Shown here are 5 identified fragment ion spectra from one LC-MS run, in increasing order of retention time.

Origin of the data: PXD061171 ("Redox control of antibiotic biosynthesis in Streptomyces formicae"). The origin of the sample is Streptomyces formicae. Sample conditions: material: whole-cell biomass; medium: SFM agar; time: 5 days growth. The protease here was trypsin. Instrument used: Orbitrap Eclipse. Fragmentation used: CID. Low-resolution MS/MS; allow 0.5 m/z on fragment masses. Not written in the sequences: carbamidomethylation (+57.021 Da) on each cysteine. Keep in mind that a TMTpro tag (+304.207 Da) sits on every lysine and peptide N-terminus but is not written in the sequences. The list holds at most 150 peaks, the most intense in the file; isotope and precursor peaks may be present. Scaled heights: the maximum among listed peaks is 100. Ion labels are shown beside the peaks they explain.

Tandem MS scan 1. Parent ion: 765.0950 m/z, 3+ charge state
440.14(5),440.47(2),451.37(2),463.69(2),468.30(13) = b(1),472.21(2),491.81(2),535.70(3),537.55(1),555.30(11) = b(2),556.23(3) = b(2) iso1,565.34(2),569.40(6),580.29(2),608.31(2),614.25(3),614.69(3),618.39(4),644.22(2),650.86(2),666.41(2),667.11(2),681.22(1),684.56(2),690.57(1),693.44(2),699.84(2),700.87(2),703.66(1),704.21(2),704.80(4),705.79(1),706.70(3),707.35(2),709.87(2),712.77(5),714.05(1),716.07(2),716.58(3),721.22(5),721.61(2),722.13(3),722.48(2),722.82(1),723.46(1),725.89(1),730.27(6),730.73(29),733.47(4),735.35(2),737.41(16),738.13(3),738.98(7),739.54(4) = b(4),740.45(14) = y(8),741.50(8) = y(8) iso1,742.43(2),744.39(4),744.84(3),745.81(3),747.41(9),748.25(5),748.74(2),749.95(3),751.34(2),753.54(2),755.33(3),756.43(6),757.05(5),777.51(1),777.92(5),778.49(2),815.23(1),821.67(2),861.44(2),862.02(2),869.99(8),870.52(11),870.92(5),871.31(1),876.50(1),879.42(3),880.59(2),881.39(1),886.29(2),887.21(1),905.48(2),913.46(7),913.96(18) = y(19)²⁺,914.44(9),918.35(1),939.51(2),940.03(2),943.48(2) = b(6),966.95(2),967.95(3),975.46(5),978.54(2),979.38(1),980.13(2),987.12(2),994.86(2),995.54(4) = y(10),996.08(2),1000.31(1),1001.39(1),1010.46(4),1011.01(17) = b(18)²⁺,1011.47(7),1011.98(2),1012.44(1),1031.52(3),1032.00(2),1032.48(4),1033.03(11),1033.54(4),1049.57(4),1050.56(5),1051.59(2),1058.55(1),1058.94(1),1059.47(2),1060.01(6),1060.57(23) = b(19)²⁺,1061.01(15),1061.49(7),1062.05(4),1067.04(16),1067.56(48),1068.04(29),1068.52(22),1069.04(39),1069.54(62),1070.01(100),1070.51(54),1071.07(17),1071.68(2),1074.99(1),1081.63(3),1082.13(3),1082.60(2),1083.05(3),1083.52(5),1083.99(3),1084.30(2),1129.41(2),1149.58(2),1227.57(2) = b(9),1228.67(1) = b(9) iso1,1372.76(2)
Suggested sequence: YSPSFGGQVAVRPGVAAAVR - good

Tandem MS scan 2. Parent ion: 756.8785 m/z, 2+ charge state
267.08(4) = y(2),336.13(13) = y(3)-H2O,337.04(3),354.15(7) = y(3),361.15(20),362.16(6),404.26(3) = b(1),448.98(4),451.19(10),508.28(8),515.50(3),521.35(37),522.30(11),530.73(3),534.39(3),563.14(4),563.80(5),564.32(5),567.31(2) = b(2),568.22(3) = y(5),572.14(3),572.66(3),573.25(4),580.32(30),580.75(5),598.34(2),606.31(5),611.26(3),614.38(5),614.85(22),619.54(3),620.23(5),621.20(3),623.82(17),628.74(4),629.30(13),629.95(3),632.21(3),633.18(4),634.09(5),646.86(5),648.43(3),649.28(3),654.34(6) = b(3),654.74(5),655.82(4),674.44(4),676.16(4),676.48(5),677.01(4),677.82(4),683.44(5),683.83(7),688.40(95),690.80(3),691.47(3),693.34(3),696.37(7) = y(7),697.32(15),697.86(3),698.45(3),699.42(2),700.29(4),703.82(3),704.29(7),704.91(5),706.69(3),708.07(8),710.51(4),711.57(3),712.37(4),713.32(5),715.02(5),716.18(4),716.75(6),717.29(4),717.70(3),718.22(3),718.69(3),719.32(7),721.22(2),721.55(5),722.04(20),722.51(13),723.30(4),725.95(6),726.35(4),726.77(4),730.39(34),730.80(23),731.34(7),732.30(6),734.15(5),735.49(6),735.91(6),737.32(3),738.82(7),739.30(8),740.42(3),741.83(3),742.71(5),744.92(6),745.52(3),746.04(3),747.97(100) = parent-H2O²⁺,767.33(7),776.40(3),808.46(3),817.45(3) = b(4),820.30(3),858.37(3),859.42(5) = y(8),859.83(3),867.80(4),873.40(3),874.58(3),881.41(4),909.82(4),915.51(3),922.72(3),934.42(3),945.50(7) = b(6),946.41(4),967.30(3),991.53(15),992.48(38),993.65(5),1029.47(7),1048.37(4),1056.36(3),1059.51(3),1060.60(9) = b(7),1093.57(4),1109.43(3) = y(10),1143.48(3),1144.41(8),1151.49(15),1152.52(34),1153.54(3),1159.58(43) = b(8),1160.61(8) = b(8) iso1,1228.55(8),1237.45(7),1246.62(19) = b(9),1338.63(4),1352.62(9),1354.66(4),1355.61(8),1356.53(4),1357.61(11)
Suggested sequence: VYSYGADVSFT - firm

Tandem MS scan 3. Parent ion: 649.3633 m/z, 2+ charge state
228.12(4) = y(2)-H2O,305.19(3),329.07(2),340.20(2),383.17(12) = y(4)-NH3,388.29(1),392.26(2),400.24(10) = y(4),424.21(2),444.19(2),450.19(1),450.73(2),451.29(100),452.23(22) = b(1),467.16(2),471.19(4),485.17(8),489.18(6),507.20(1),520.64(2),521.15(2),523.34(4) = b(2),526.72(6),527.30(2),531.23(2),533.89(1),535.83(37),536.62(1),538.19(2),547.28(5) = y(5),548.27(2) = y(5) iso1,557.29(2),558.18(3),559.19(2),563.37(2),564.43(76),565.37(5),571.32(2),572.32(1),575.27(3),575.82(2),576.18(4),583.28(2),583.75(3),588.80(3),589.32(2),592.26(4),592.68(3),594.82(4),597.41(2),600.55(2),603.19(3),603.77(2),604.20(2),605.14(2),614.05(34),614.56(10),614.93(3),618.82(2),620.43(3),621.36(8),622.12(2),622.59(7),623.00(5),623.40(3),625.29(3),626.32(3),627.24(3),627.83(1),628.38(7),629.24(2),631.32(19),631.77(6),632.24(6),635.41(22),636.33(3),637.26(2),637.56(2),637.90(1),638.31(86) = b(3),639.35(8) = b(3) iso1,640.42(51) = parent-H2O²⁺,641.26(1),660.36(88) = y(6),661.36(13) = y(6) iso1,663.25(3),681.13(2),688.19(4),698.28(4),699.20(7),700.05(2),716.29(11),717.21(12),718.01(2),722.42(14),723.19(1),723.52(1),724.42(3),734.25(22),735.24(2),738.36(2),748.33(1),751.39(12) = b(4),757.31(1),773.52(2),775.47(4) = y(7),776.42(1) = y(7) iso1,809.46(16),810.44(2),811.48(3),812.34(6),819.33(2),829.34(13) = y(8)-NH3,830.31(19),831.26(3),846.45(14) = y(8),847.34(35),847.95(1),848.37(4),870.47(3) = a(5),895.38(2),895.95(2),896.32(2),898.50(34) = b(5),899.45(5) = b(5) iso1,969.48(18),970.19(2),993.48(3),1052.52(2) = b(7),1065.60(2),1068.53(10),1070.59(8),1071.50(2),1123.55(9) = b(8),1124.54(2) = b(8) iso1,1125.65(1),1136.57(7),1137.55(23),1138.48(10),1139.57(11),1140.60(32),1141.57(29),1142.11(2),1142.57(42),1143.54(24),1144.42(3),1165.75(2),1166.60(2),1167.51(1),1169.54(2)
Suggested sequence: FADIFPGAR - firm

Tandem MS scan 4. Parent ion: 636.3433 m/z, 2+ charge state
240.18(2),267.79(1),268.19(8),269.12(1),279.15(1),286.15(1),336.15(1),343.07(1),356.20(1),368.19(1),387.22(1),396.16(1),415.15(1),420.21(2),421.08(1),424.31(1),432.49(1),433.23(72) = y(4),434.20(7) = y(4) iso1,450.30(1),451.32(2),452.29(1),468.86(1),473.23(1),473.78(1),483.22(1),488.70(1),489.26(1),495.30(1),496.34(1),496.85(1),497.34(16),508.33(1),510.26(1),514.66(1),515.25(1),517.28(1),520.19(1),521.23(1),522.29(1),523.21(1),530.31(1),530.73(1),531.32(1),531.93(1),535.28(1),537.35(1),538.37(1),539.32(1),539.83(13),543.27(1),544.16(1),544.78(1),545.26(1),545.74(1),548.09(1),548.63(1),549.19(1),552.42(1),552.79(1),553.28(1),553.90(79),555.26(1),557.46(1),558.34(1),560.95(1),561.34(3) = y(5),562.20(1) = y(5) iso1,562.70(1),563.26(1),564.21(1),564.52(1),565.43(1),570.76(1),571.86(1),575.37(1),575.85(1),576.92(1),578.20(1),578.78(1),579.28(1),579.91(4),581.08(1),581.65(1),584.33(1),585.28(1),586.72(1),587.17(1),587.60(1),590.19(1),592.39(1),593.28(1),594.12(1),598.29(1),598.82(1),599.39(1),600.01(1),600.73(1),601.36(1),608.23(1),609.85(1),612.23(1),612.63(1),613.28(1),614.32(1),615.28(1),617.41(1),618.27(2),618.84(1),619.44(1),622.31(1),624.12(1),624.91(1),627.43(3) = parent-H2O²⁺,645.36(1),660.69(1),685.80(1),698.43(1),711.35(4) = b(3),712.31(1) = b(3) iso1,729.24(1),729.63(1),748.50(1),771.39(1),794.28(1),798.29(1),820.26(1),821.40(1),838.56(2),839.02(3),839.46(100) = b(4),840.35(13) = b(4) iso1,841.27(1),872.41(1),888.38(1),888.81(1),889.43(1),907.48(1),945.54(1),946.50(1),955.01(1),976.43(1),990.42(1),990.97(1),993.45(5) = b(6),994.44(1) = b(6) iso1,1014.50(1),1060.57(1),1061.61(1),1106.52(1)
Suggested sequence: FCVQPGLF - firm

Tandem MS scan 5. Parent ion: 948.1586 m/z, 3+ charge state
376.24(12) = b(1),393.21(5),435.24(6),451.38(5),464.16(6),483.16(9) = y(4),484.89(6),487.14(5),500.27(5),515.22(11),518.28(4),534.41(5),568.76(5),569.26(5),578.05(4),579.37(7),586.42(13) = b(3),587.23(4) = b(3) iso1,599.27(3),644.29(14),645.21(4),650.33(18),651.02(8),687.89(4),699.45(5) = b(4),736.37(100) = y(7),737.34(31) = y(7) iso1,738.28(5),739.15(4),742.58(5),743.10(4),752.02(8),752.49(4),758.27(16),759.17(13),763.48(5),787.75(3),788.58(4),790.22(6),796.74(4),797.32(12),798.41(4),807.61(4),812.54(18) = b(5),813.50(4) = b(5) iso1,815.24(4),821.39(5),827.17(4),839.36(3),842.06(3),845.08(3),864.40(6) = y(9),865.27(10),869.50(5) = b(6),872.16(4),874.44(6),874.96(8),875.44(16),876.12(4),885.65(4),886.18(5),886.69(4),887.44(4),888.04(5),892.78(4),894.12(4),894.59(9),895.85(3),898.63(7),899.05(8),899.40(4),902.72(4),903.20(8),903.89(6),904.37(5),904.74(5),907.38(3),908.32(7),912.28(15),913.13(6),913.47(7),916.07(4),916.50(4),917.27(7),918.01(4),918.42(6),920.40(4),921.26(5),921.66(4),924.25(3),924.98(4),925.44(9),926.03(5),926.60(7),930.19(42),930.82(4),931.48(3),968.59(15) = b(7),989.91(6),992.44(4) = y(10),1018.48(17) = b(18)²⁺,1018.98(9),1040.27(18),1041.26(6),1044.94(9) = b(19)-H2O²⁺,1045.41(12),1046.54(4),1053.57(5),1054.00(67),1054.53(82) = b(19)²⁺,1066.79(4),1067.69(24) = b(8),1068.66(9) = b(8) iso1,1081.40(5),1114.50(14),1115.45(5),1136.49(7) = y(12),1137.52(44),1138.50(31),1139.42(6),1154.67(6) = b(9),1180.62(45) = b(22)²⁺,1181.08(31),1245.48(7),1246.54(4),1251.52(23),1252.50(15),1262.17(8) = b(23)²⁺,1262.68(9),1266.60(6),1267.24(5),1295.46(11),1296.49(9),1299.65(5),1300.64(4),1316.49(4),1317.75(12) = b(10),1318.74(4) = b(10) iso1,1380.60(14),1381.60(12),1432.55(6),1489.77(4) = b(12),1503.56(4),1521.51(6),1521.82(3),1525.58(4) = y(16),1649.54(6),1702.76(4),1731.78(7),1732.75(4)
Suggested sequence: APILIGVVSYGDGCGSQGAPGVYTSL - firm